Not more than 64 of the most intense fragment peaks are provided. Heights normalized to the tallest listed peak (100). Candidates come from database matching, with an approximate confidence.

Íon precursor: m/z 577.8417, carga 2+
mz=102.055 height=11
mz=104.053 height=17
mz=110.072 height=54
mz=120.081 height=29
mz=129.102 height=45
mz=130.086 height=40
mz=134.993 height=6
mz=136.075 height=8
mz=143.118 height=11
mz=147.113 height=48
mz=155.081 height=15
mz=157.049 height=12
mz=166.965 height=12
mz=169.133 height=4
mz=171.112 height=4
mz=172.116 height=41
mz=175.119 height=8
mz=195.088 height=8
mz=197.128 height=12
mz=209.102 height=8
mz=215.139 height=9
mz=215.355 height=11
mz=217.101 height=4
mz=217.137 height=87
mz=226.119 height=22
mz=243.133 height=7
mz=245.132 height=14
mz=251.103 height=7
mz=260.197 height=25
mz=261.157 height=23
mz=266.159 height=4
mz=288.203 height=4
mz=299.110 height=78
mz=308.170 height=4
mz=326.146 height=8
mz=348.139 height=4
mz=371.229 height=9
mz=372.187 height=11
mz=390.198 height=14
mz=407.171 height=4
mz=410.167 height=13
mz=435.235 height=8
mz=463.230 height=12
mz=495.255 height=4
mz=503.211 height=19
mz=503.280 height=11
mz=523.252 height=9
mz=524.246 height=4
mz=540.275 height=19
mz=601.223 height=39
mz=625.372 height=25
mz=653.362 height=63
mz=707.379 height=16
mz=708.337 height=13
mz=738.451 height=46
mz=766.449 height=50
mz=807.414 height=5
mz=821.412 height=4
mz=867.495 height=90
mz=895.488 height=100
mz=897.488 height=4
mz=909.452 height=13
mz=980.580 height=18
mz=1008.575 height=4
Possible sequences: {"(+26)-GEAQKLLELK": 0.75}
Peak labels: 895.488 [b(8)], 867.495 [a(8)], 653.362 [b(6)], 766.449 [b(7)], 147.113 [y(1)], 738.451 [a(7)], 129.102 [y(1)-H2O], 130.086 [y(1)-NH3], 260.197 [y(2)], 540.275 [b(5)], 980.580 [a(9)], 102.055 [immonium E], 371.229 [y(3)-H2O], 523.252 [b(5)-NH3], 1008.575 [b(9)]

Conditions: enzyme=trypsin. Recorded on Q Exactive HF.